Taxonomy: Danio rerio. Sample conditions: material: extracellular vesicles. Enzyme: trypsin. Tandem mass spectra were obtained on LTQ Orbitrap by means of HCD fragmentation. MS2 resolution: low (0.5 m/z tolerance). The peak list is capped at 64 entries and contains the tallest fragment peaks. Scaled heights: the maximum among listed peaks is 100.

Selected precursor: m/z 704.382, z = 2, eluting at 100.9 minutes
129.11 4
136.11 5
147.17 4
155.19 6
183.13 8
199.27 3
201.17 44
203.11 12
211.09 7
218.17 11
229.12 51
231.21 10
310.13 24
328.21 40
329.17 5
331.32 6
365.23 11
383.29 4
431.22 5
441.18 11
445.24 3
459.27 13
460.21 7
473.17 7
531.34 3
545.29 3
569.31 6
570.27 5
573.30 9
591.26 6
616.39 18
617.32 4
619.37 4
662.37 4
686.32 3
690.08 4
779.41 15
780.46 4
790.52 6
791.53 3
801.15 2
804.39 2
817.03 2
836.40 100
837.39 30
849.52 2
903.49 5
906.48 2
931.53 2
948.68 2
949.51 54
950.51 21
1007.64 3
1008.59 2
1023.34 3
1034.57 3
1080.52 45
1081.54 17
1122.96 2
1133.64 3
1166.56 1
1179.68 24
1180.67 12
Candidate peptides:
1. EVVMLGYGS(+27.99)LIAK	0.80
Matched peaks:
147.17,y1+
218.17,y2+
331.32,y3+
616.39,y6+
779.41,y7+
836.40,y8+
949.51,y9+
1080.52,y10+
1179.68,y11+
229.12,b2+
328.21,b3+
459.27,b4+
849.52,b8+
129.11,y1-H2O+
931.53,y9-H2O+
211.09,b2-H2O+
310.13,b3-H2O+
441.18,b4-H2O+
201.17,a2+
431.22,a4+
136.11,imm. Y
617.32,y6+ isotope
780.46,y7+ isotope
837.39,y8+ isotope
950.51,y9+ isotope
1081.54,y10+ isotope
1180.67,y11+ isotope